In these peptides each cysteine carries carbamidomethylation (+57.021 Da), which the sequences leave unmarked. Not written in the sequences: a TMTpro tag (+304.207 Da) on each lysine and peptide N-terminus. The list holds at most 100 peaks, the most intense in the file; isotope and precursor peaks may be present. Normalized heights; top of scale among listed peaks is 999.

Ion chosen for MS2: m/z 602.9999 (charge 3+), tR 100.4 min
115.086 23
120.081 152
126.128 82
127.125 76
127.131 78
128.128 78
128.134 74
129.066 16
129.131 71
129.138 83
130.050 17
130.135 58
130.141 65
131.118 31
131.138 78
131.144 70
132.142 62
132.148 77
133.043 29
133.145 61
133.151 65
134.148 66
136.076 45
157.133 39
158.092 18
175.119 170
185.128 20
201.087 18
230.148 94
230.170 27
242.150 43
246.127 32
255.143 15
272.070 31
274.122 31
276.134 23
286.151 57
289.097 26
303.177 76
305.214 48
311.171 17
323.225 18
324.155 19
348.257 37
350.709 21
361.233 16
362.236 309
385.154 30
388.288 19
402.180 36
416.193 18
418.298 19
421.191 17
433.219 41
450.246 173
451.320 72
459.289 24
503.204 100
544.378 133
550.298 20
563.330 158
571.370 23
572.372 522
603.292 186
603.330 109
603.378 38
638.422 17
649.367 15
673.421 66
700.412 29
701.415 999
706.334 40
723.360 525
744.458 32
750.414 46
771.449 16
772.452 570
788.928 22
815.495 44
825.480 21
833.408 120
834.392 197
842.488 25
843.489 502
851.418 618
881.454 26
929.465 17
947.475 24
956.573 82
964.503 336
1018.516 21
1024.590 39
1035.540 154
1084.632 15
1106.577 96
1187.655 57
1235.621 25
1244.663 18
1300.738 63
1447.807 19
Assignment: GPLEAALQCLFQR
Reliability: 0.99
Next best: none
Modifications: only the fixed ones | Molecular formula: C74[13C]7H132N20[15N]2O22S | Monoisotopic mass: 1805.9783 Da | Precursor error: -0.2 ppm | Backbone bonds with an ion: 12 of 12 | Precursor neutral mass: 1805.978 Da | Termini: one end was not made by the enzyme
Labelled peaks: y1 175.119 | y2 303.177 | y3 450.246 | y4 563.330 | y5 723.360 | y6 851.418 | y7 964.503 | y8 1035.540 | y9 1106.577 | y10 1235.621 | b1 362.236 | b2 459.289 | b3 572.372 | b4 701.415 | b5 772.452 | b6 843.489 | b7 956.573 | b8 1084.632 | b9 1244.663 | y1-NH3 158.092 | y2-NH3 286.151 | y3-NH3 433.219 | y5-NH3 706.334 | y6-NH3 834.392 | y7-NH3 947.475 | y8-NH3 1018.516 | b6-H2O 825.480 | a3 544.378 | a4 673.421 | a5 744.458 | a6 815.495 | internal AL-CO 157.133 | internal AL 185.128 | internal EA 201.087 | internal LQ 242.150 | internal CL-CO 246.127 | internal CL 274.122 | internal FQ 276.134 | internal QC 289.097 | internal LQC 402.180 | internal CLF 421.191 | immonium F 120.081 | immonium C(cam) 133.043 | whole tag 305.214 | tag reporter 126.128 | tag reporter 127.125 | tag reporter 127.131 | tag reporter 128.128 | tag reporter 128.134 | tag reporter 129.131 | tag reporter 129.138 | tag reporter 130.135 | tag reporter 130.141 | tag reporter 131.138 | tag reporter 131.144 | tag reporter 132.142 | tag reporter 132.148 | tag reporter 133.145 | tag reporter 133.151 | tag reporter 134.148

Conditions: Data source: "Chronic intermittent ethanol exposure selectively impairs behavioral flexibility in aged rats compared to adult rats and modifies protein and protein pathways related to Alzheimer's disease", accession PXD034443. This one is from Rattus norvegicus. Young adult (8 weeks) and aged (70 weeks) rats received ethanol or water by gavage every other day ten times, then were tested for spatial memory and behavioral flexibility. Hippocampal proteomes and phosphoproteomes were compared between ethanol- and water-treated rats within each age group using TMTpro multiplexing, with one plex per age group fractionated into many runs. The protease here was trypsin. Analysis was carried out on Q Exactive HF.